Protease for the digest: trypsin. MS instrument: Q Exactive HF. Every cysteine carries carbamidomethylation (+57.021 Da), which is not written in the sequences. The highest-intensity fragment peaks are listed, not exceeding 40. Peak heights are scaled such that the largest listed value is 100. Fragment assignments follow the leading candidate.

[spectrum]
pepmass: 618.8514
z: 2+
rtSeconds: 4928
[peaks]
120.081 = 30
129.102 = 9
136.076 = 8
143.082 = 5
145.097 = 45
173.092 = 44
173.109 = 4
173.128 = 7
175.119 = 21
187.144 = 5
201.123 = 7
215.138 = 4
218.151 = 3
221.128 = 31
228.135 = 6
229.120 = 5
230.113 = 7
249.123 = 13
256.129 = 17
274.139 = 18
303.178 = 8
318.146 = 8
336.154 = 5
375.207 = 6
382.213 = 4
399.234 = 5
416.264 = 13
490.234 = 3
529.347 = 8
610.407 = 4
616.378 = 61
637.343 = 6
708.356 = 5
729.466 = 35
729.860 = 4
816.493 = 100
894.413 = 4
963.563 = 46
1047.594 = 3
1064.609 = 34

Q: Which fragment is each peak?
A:
* 120.081 = immonium F
* 145.097 = a2+
* 173.092 = b2+
* 173.128 = internal-SI-CO
* 175.119 = y1+
* 201.123 = internal-SI
* 221.128 = internal-TF-CO
* 249.123 = internal-TF
* 256.129 = b3-H2O+
* 274.139 = b3+
* 303.178 = y2+
* 318.146 = internal-TFS-H2O
* 336.154 = internal-TFS
* 399.234 = y3-NH3+
* 416.264 = y3+
* 490.234 = b5-H2O+
* 529.347 = y4+
* 616.378 = y5+
* 708.356 = b7+
* 729.466 = y6+
* 816.493 = y7+
* 963.563 = y8+
* 1064.609 = y9+

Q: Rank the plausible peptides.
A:
* TATFSISILQR	99%